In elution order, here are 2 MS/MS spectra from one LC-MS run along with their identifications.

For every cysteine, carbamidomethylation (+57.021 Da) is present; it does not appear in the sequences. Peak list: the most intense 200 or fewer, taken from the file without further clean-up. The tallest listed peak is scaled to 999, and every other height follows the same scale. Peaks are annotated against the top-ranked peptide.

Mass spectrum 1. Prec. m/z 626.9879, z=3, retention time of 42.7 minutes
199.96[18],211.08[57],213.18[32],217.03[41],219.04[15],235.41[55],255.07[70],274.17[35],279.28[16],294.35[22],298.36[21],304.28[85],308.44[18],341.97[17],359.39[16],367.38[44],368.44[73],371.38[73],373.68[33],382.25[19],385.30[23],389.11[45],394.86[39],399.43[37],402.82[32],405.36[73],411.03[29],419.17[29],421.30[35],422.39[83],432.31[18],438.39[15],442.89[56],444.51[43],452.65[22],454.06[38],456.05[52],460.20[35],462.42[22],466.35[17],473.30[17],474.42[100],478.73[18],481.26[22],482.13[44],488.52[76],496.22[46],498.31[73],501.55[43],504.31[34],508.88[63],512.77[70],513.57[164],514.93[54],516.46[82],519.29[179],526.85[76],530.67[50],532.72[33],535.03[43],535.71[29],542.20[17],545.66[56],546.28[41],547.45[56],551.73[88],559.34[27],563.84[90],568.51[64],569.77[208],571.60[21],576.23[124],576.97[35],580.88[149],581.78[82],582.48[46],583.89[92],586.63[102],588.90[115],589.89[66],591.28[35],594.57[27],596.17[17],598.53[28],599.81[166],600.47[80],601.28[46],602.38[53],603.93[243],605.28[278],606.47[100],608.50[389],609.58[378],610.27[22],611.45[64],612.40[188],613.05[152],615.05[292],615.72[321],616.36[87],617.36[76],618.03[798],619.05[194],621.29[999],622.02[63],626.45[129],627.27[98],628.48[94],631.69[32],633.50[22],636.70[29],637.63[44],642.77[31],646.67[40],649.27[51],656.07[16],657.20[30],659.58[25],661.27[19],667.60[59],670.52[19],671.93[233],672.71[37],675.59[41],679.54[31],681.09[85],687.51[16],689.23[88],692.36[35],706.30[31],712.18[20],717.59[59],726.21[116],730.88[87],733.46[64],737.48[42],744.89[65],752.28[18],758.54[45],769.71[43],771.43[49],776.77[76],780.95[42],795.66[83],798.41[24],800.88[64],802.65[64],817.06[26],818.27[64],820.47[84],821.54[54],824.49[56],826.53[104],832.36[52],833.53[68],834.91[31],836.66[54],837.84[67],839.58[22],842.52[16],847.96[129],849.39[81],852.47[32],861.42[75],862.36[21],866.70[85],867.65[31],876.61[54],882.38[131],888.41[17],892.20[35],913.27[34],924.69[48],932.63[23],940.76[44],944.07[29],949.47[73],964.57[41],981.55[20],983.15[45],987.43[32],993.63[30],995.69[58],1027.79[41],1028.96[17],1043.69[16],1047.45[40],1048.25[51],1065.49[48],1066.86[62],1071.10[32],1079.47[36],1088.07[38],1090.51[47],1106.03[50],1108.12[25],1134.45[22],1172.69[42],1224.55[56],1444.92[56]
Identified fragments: 569.77 y10++, 618.03 y11++, 213.18 b2, 474.42 b4, 621.29 b12++, 866.70 b16++, 519.29 b10-H2O++, 612.40 b12-H2O++, 616.36 a6
Hits:
* IVCTLGPASRSVEMTEK picked at isotope +1 98%
Calculated mass: 1876.9387 Da | Bonds covered: 6 of 16 | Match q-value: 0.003 | Residues whose order the peaks leave open: I1-V2, C3-T4, L5-G6, A8-V12, E13-E16

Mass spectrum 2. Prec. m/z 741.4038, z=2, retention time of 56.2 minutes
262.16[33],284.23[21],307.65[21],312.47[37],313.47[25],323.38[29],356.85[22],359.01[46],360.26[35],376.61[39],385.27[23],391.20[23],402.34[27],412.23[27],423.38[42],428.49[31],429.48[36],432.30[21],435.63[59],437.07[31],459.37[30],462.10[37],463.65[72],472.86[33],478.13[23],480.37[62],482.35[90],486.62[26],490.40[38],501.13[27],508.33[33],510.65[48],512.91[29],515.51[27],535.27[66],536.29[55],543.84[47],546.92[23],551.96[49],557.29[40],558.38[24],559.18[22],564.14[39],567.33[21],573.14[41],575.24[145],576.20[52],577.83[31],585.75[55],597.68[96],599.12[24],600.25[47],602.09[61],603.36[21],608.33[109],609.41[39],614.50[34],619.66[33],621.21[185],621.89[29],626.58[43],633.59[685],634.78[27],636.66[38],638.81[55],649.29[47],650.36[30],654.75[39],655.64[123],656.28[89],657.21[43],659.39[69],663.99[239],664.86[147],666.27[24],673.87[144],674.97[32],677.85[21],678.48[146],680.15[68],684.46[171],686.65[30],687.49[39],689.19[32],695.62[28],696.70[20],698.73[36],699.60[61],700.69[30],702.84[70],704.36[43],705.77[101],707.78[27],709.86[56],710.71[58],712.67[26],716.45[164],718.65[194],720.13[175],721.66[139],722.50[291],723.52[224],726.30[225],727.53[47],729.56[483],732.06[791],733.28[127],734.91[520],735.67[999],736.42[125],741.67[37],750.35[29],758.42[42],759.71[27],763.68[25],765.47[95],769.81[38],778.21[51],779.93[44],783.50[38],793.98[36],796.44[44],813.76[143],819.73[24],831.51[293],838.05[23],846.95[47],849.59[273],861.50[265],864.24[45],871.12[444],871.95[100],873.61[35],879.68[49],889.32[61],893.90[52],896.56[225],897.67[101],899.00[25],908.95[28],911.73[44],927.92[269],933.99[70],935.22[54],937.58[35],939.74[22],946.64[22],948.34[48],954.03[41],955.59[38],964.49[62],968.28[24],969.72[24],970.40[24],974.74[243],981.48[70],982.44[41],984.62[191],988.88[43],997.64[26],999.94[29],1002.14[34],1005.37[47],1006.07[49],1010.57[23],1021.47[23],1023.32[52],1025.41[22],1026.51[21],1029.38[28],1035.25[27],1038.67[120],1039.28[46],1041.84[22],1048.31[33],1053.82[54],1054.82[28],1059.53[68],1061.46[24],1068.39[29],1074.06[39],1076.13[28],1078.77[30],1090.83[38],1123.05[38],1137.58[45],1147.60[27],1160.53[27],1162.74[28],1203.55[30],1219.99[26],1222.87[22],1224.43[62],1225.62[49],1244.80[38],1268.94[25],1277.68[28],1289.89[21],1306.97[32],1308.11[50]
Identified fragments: 423.38 y3, 633.59 y5, 861.50 y7, 974.74 y8, 508.33 b5, 849.59 b8, 946.64 b9, 729.56 y6-NH3, 490.40 b5-H2O, 831.51 b8-H2O, 732.06 precursor-H2O++, 634.78 y5 iso1
Hits:
* SGISYIDIPITFR 99%
Calculated mass: 1480.7926 Da | Bonds covered: 5 of 12 | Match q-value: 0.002 | Residues whose order the peaks leave open: S1-Y5, D7-I8, T11-R13

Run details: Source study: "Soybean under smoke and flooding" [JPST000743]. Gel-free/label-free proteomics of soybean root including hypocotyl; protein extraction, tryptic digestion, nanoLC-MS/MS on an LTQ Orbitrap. Experimental condition: organism: Glycine max. The proteins were cleaved with trypsin. The peptides were measured on LTQ Orbitrap. MS2 resolution: low (0.5 m/z tolerance).